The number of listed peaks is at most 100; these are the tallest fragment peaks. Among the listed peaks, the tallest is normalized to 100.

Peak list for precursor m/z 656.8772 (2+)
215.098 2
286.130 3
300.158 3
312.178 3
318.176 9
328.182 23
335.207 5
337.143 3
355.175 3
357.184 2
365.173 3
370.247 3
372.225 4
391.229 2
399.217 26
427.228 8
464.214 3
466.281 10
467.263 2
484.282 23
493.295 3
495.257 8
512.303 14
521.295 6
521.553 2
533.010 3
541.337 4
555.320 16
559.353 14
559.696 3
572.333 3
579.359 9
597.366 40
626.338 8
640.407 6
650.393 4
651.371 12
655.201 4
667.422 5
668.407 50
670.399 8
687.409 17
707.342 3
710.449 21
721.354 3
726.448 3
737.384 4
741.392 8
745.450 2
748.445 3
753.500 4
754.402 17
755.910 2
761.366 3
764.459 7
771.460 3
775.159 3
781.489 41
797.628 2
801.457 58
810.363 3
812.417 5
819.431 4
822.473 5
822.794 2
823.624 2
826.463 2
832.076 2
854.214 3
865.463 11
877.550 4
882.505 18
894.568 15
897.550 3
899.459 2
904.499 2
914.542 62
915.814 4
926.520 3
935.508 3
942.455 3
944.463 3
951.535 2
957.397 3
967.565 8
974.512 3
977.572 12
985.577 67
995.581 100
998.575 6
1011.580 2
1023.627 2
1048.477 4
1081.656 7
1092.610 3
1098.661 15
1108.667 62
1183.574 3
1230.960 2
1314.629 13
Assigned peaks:
318.176	y2 +LW
559.353	y4 +KL
687.409	y5 +Q
801.457	y6 +N
914.542	y7 +L
985.577	y8 +A
493.295	y8^2+
1098.661	y9 +I
215.098	b2 +DV
328.182	b3 +I
399.217	b4 +A
512.303	b5 +L
626.338	b6 +N
754.402	b7 +Q
882.505	b8 +K
995.581	b9 +L
1108.667	b10 +L
541.337	y4-18
670.399	y5-17
1081.656	y9-17
737.384	b7-17
865.463	b8-17
977.572	b9-18
370.247	int QKL
427.228	int ALNQ
484.282	int LNQK
Suggested sequence: DVIALNQKLLW
Posterior probability: 0.99
PTMs: none | Elemental formula: C62H101N15O16 | Error: -11.6 ppm | Matched intensity: 57% | Cleavages seen: 9 of 10 | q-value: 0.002 | Protein match: PI-PLC X domain-containing protein 1 (PLCXD1, Q9NUJ7) | Location: 312-322 | Species: Homo sapiens

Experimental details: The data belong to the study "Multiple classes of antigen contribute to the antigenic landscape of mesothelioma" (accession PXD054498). The sample is from Homo sapiens. Conditions of this sample: material: pleural effusion cells; clinical group: epithelioid malignant pleural mesothelioma; extract: HLA class I peptides (W6/32 immunoprecipitation). Peptides analyzed as is, no protease digest. The spectra were recorded on Bruker Daltonics timsTOF series.